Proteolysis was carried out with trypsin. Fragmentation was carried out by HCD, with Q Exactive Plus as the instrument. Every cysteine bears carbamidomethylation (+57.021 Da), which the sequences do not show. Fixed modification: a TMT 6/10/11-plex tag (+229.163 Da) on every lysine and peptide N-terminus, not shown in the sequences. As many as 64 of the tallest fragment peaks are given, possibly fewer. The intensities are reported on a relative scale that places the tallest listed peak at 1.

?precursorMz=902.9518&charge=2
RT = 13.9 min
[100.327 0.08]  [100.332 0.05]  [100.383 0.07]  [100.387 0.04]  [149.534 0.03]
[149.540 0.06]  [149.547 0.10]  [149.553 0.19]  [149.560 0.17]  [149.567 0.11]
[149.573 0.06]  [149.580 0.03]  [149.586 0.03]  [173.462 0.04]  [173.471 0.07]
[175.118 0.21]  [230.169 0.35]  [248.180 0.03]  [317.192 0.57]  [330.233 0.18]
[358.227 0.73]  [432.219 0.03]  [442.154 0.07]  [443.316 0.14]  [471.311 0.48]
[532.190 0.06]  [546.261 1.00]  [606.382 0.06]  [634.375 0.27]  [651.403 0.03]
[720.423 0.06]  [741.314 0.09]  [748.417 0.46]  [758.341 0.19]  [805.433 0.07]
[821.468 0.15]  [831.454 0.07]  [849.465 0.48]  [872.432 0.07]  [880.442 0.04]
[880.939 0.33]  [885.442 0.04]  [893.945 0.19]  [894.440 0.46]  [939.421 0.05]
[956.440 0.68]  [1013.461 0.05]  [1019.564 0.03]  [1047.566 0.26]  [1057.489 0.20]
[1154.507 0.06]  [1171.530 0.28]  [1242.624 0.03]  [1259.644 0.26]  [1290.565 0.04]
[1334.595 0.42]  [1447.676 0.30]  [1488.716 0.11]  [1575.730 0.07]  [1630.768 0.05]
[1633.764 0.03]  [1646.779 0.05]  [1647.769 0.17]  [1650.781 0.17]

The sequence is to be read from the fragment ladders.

The neutral mass calculated from the precursor m/z 902.9518 and charge 2+ is 1803.889 Da.

From a start of water plus a proton (19.018), the y ions read from the C-terminal end:
y1 175.118: +156.100 = R
y3 317.192: +142.074 = possibly A + A
y4 432.219: +115.027 = D
y(n) 546.261: +114.042 = possibly N, or G + G
y(n) 758.341: +212.080 = a gap, perhaps D + P
y(n) 956.440: +198.099 = a gap, perhaps P + T
y(n) 1057.489: +101.049 = T
y(n) 1171.530: +114.041 = N
y(n) 1334.595: +163.065 = Y
y(n) 1447.676: +113.081 = L/I
Mass difference, last y ion to MH+: 357.22 = Q with the terminal +229.16

From the N-terminus, the b series, with one proton (1.007) as its origin:
b1 358.227: +357.220 = Q with the terminal +229.16
b2 471.311: +113.084 = L/I
b3 634.375: +163.064 = Y
b4 748.417: +114.042 = N
b5 849.465: +101.048 = T
b7 1047.566: +198.101 = a gap, perhaps P + T
b9 1259.644: +212.078 = a gap, perhaps D + P
b(n) 1488.716: +229.072 = a gap, perhaps D + N
Interval from the last b ion to the full peptide (MH+ less H2O): 298.17 = a gap, not read here

What the steps support is QLYNT[198.101][212.078][114.042]D[142.074]R; they leave the rest open. Read L as L or I.

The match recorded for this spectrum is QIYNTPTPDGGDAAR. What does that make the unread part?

PT accounts for the 198.101 gap (calc. 198.100).
PD accounts for the 212.078 gap (calc. 212.080).
GG accounts for the 114.042 gap (calc. 114.043).
AA accounts for the 142.074 gap (calc. 142.074).
Whole peptide: calculated 1803.895 Da, measured 1803.889.

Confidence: near certain, 99%
Identified fragments:
m/z 175.118: y(1)
m/z 230.169: whole tag
m/z 317.192: y(3)
m/z 330.233: a(1)
m/z 358.227: b(1)
m/z 432.219: y(4)
m/z 442.154: int. PDGGD
m/z 443.316: a(2)
m/z 471.311: b(2)
m/z 546.261: y(6)
m/z 606.382: a(3)
m/z 634.375: b(3)
m/z 720.423: a(4)
m/z 741.314: y(8)-NH3
m/z 748.417: b(4)
m/z 758.341: y(8)
m/z 821.468: a(5)
m/z 831.454: b(5)-H2O
m/z 849.465: b(5)
m/z 893.945: precursor-H2O 2+
m/z 894.440: precursor-NH3 2+
m/z 939.421: y(10)-NH3
m/z 956.440: y(10)
m/z 1019.564: a(7)
m/z 1047.566: b(7)
m/z 1057.489: y(11)
m/z 1154.507: y(12)-NH3
m/z 1171.530: y(12)
m/z 1242.624: b(9)-NH3
m/z 1259.644: b(9)
m/z 1334.595: y(13)
m/z 1447.676: y(14)
m/z 1488.716: b(12)